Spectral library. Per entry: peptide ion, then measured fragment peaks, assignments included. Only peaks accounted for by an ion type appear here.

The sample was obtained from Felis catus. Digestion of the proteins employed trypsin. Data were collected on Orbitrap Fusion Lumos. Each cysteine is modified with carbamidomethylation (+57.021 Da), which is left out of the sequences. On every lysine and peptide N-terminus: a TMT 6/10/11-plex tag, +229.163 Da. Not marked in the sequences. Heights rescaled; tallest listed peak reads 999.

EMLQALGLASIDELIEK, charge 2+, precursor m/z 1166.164
230.17=606 intact tag
331.22=112 a1
358.16=58 IDE internal
359.21=438 b1
376.27=547 y1
462.26=125 a2
490.25=619 b2
505.32=392 y2
575.34=171 a3
603.34=550 b3
618.40=168 y3
703.40=186 a4
731.39=999 b4
731.48=209 y4
774.44=120 a5
802.43=984 b5
842.51=82 y5-H2O
860.53=323 y5
887.52=72 a6
915.51=577 b6
972.54=551 b7
975.55=223 y6
1057.63=75 a8
1085.62=356 b8
1088.64=100 y7
1156.66=205 b9
1175.66=281 y8
1243.68=64 b10
1246.71=300 y9
1338.75=55 b11-H2O
1359.79=104 y10
1416.81=403 y11
1471.79=88 b12
1529.90=156 y12
1600.92=118 y13
1728.99=46 y14
Conf.: 0.99